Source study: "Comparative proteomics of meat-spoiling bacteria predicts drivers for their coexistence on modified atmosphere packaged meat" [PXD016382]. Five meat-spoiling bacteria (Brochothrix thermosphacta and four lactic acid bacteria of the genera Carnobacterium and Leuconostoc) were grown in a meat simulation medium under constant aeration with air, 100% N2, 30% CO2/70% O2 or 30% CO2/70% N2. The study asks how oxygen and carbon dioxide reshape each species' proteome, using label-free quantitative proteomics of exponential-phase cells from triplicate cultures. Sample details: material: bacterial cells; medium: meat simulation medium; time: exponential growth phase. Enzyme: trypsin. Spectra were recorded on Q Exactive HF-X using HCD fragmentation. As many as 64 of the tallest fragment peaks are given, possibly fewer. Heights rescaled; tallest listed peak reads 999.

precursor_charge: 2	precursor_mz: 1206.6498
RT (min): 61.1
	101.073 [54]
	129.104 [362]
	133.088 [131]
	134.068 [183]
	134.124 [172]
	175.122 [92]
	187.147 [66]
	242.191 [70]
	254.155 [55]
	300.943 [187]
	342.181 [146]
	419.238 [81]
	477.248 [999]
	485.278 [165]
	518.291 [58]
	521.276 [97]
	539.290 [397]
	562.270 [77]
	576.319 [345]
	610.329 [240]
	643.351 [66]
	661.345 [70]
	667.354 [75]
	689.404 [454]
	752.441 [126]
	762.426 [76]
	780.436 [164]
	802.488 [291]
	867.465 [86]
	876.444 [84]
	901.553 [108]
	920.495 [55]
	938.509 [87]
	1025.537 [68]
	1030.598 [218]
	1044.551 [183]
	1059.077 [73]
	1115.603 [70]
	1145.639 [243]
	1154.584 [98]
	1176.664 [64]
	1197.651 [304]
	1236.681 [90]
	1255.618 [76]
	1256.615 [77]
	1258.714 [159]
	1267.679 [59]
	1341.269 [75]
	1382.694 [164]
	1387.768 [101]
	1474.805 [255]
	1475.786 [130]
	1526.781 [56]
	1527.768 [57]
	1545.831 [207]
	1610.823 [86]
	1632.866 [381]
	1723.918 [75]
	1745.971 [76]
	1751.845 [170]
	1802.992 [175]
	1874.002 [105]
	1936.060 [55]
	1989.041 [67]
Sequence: (pyro)-QALKDAGLSASEIDEVILVGGSTR (confident)
Chemical formula: C103H174N28O38
Precursor error: +12.7 ppm
Intensity explained: 70%
Bonds covered: 19 of 23
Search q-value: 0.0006
From protein: Chaperone protein DnaK (dnaK, A0AAW8R8X6)
Position in protein: 293-316
Observed mass: 2411.285 Da
Order taken from the database: Q1-A2, G20-T23
Fragment assignments:
	101.073 [54] (Imm-Q)
	129.104 [362] (?)
	133.088 [131] (?)
	134.068 [183] (?)
	134.124 [172] (?)
	175.122 [92] (y(1))
	187.147 [66] (?)
	242.191 [70] (int(LK))
	254.155 [55] (?)
	300.943 [187] (?)
	342.181 [146] (?)
	419.238 [81] (?)
	477.248 [999] (y(5))
	485.278 [165] (?)
	518.291 [58] (?)
	521.276 [97] (b(5)-H2O)
	539.290 [397] (b(5))
	562.270 [77] (?)
	576.319 [345] (y(6))
	610.329 [240] (b(6))
	643.351 [66] (?)
	661.345 [70] (?)
	667.354 [75] (b(7))
	689.404 [454] (y(7))
	752.441 [126] (a(8))
	762.426 [76] (b(8)-H2O)
	780.436 [164] (b(8))
	802.488 [291] (y(8))
	867.465 [86] (b(9))
	876.444 [84] (?)
	901.553 [108] (y(9))
	920.495 [55] (b(10)-H2O)
	938.509 [87] (b(10))
	1025.537 [68] (b(11))
	1030.598 [218] (y(10))
	1044.551 [183] (?)
	1059.077 [73] (y(21)^2+)
	1115.603 [70] (y(22)^2+)
	1145.639 [243] (y(11))
	1154.584 [98] (b(12))
	1176.664 [64] (?)
	1197.651 [304] (precursor-H2O^2+)
	1236.681 [90] (?)
	1255.618 [76] (?)
	1256.615 [77] (?)
	1258.714 [159] (y(12))
	1267.679 [59] (b(13))
	1341.269 [75] (?)
	1382.694 [164] (b(14))
	1387.768 [101] (y(13))
	1474.805 [255] (y(14))
	1475.786 [130] (?)
	1526.781 [56] (?)
	1527.768 [57] (?)
	1545.831 [207] (y(15))
	1610.823 [86] (b(16))
	1632.866 [381] (y(16))
	1723.918 [75] (b(17))
	1745.971 [76] (y(17))
	1751.845 [170] (?)
	1802.992 [175] (y(18))
	1874.002 [105] (y(19))
	1936.060 [55] (b(19))
	1989.041 [67] (y(20))